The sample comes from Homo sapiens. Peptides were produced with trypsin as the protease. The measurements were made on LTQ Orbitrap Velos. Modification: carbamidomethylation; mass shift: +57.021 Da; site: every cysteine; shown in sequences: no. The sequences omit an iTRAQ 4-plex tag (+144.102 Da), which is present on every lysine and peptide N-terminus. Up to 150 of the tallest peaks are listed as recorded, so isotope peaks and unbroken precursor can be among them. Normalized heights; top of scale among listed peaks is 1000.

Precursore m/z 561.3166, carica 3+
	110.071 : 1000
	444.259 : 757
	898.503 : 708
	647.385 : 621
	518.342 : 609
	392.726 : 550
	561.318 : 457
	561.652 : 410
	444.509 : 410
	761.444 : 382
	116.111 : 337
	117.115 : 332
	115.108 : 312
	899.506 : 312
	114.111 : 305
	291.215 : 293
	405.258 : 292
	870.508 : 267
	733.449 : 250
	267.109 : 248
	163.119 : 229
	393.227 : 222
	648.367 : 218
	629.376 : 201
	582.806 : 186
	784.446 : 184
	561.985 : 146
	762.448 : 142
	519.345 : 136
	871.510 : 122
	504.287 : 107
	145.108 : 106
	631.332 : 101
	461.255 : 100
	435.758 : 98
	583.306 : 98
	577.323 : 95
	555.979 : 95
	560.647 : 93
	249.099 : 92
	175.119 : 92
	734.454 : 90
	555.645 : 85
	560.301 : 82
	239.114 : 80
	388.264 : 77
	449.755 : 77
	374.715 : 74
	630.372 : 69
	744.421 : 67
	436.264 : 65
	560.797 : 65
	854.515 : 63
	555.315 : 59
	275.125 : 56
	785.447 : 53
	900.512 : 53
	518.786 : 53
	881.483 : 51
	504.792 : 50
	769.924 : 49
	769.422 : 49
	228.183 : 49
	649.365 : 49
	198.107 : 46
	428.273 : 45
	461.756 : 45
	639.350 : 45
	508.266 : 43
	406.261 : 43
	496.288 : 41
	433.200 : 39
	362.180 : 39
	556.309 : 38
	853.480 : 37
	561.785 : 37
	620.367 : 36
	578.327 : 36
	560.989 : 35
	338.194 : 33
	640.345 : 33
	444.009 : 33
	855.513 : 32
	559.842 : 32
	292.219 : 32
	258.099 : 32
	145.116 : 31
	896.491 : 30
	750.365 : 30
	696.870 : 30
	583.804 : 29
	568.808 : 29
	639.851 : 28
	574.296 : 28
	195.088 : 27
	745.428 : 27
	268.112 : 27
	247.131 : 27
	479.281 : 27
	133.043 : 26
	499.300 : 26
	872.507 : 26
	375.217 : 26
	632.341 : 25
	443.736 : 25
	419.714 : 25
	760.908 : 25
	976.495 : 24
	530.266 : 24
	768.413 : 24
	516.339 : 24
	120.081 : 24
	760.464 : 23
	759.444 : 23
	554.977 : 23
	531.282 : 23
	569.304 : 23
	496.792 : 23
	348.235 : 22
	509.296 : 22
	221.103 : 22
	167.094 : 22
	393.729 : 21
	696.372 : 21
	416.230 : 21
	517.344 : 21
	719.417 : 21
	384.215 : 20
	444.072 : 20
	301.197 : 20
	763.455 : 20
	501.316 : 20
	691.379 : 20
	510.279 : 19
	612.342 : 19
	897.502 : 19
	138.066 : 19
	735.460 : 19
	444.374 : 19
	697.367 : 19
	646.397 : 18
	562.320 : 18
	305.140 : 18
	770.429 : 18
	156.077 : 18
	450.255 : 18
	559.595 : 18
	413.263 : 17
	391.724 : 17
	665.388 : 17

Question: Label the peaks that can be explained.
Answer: 291.215 = y1; 405.258 = y2; 518.342 = y3; 647.385 = y4; 784.446 = y5; 392.726 = y5^2; 461.255 = y6^2; 691.379 = y10^2; 577.323 = b3; 761.444 = b5; 898.503 = b6; 449.755 = b6^2; 582.806 = b8^2; 639.350 = b9^2; 696.372 = b10^2; 501.316 = y3-NH3; 629.376 = y4-H2O; 384.215 = y5-NH3^2; 631.332 = b4-NH3; 744.421 = b5-NH3; 881.483 = b6-NH3; 574.296 = b8-NH3^2; 733.449 = a5; 870.508 = a6; 555.315 = prec-H2O^3; 555.645 = prec-NH3^3; 561.318 = prec^3; 239.114 = internal HE-CO; 247.131 = internal HH-CO; 249.099 = internal HE-H2O; 267.109 = internal HE; 275.125 = internal HH; 110.071 = imm. H; 120.081 = imm. F; 145.108 = intact tag; 114.111 = reporter; 115.108 = reporter; 116.111 = reporter; 117.115 = reporter; 268.112 = internal HE iso1; 292.219 = y1 iso1; 393.227 = y5^2 iso1; 393.729 = y5^2 iso2; 406.261 = y2 iso1; 450.255 = b6^2 iso1; 461.756 = y6^2 iso1; 519.345 = y3 iso1; 555.979 = prec-NH3^3 iso1; 556.309 = prec-NH3^3 iso2; 561.652 = prec^3 iso1; 561.985 = prec^3 iso2; 562.320 = prec^3 iso3; 578.327 = b3 iso1; 583.306 = b8^2 iso1; 583.804 = b8^2 iso2; 639.851 = b9^2 iso1; 696.870 = b10^2 iso1; 697.367 = b10^2 iso2; 734.454 = a5 iso1; 735.460 = a5 iso2; 745.428 = b5-NH3 iso1; 762.448 = b5 iso1; 763.455 = b5 iso2; 785.447 = y5 iso1; 871.510 = a6 iso1; 872.507 = a6 iso2; 899.506 = b6 iso1; 900.512 = b6 iso2

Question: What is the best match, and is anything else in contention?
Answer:
* RFEAIHHELNK, near certain, 99%

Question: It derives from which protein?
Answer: Disks large homolog 5 (DLG5, Q8TDM6), residues 375 to 385.

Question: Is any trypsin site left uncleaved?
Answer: The sequence shows 1: after R1.